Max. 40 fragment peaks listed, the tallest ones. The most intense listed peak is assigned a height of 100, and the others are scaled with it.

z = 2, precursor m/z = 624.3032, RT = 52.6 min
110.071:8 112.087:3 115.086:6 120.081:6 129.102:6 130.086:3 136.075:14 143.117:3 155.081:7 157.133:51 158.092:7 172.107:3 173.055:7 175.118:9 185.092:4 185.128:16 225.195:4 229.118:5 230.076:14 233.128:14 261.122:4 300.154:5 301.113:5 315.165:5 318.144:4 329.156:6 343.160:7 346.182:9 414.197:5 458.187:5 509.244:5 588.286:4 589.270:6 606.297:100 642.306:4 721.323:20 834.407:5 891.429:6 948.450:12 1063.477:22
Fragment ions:
175.118  y1 +R
346.182  y4 +GGG
509.244  y5 +Y
606.297  y6 +P
721.323  y7 +D
834.407  y8 +L
891.429  y9 +G
948.450  y10 +G
1063.477  y11 +D
185.128  b2 +AL
300.154  b3 +D
414.197  b5 +GG
642.306  b7 +LD
158.092  y1-NH3
329.156  y4-NH3
589.270  y6-NH3
157.133  a2
173.055  internal-DG
229.118  internal-LD
230.076  internal-DGG
233.128  internal-PY-CO
261.122  internal-PY
318.144  internal-PYG
343.160  internal-LDGG
112.087  imm(R-NH3)
136.075  imm(Y)
Leading candidate: ALDGGLDPYGGGR
Probability correct: 99%
Not ruled out: none
Modified residues: none
Theoretical neutral mass: 1246.5942 Da
Precursor mass error: -1.9 ppm
Bond coverage: 9 of 12
Species: Brugia malayi
Precursor neutral mass: 1246.592 Da
Order not shown by the fragments: A1-L2

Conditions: The sample is from Brugia malayi. The sample: material: microfilariae; time: microfilariae; treatment: PNGase F deglycosylation in 18O water; extract: total tryptic peptides (no enrichment). Protease for the digest: trypsin. Acquisition details: instrument Q Exactive, fragmentation HCD.